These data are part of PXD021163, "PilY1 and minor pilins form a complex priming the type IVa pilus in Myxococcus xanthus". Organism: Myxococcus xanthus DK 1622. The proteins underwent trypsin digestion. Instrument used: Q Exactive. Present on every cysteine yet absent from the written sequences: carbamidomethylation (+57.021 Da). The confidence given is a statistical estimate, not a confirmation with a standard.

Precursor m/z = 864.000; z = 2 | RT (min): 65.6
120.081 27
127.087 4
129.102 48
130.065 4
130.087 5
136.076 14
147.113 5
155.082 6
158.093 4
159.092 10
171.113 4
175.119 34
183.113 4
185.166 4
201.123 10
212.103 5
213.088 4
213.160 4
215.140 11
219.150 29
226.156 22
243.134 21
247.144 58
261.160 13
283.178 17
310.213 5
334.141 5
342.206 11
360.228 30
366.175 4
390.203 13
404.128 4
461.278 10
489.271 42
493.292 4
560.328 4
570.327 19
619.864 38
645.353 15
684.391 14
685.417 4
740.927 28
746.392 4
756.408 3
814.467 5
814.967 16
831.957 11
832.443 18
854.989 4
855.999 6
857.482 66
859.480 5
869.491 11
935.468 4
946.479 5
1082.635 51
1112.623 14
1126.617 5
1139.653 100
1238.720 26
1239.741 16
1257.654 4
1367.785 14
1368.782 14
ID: VFLEVGPKPSLSNLAR (confidence 0.99)
Mods: none
Elemental formula: C79H131N21O22
Theoretical neutral mass: 1725.9778 Da
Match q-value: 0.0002
Identified fragments:
120.081: immonium F
127.087: int(GP-CO)
155.082: int(GP)
158.093: y1-NH3+
175.119: y1+
183.113: int(SL-H2O)
201.123: int(SL)
215.140: int(LE-CO)
219.150: a2+
226.156: int(PK)
243.134: int(LE)
247.144: b2+
261.160: int(FL)
283.178: int(GPK)
360.228: b3+
390.203: int(FLE)
461.278: a4+
489.271: b4+
493.292: y9++
570.327: y11++
619.864: y12++
645.353: b6+
684.391: y13++
740.927: y14++
814.467: y15++
854.989: p-H2O++
857.482: y8+
1082.635: y10+
1139.653: y11+
1238.720: y12+